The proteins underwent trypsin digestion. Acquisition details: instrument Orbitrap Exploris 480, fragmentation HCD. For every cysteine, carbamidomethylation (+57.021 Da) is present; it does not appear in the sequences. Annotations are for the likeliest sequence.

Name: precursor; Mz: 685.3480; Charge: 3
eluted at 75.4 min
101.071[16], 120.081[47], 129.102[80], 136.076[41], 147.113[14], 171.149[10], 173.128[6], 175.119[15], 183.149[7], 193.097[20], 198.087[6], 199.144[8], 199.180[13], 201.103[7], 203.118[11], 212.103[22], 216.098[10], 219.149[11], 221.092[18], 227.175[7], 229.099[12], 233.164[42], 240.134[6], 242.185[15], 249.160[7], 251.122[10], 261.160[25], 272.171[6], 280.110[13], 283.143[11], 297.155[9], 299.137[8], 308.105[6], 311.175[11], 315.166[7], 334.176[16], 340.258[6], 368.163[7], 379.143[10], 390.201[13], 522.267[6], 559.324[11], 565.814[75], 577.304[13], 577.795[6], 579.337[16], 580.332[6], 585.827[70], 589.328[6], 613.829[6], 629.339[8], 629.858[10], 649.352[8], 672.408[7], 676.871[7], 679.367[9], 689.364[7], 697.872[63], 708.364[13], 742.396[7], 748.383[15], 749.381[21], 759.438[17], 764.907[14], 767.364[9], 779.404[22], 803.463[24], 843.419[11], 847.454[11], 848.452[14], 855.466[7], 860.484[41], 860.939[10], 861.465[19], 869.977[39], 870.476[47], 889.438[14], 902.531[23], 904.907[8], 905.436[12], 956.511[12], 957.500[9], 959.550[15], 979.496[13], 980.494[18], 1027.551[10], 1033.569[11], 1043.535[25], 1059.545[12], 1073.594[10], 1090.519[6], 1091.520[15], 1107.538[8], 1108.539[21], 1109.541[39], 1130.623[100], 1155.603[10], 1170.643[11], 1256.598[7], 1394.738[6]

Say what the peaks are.
175.119: y1 | 855.466: y7 | 956.511: y8 | 1027.551: y9 | 1155.603: y10 | 613.829: y11²⁺ | 649.352: y12²⁺ | 1394.738: y13 | 697.872: y13²⁺ | 779.404: y14²⁺ | 860.939: y15²⁺ | 221.092: b2 | 334.176: b3 | 689.364: y13-NH3²⁺ | 767.364: b14-NH3²⁺ | 193.097: a2 | 101.071: Q immonium | 136.076: Y immonium

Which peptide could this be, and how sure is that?
GYIYYPAAQATHTLLTDR
Confidence: 0.99
Probable co-eluting peptide: LFEMVNSTDLAK, 2+, precursor 684.34. Ions: 147.113: y1 | 261.160: b2 | 390.201: b3 | 748.383: y7 | 847.454: y8 | 1107.538: y10